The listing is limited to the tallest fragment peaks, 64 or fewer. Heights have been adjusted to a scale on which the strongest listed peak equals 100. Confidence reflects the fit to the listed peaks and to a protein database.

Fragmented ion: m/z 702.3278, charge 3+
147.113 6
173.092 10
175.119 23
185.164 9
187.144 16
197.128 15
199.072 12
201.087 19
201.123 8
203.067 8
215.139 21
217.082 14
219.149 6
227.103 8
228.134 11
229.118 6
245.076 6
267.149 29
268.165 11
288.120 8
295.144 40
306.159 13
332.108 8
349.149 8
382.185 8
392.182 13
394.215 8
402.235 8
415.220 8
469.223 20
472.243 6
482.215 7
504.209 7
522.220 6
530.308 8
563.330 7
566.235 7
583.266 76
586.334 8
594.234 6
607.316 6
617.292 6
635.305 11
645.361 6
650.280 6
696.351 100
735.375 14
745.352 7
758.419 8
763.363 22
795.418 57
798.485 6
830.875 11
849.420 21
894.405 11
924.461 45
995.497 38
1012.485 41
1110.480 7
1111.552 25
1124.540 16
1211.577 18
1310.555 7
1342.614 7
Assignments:
173.092: internal TA
175.119: y1
187.144: a2
197.128: b2-H2O
199.072: internal SE-H2O
201.087: internal AE
201.123: internal EV-CO
215.139: b2
217.082: internal SE
228.134: internal IN
229.118: internal EV
268.165: b3-H2O
288.120: internal SEA
306.159: y2
349.149: internal GYQ
415.220: b4
469.223: y3
472.243: b5
566.235: y4-NH3
583.266: y4
617.292: b6-H2O
635.305: b6
696.351: y5
745.352: b7-H2O
763.363: b7
795.418: y6
894.405: b8
924.461: y7
995.497: y8
1110.480: b10
1124.540: y9
1211.577: y10
1310.555: b12
1342.614: y11
Candidate: ITAEGYQMSEAEVINYMR [almost certain, 99%]
Mods: none
Precursor mass error: +0.5 ppm
Explained intensity: 66%
Cleavages seen: 15 of 17
From protein: non-specific serine/threonine protein kinase (PSYICH_LOCUS4557, A0A9P0CR31)
Taxon: Psylliodes chrysocephalus
Measured neutral mass: 2103.962 Da

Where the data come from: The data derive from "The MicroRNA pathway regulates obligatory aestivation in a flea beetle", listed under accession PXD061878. organism=Psylliodes chrysocephalus. Conditions of this sample: material: whole body, adult females (pool of 4). Digestion: trypsin. The mass spectrometer used was Q Exactive, with HCD as the fragmentation method.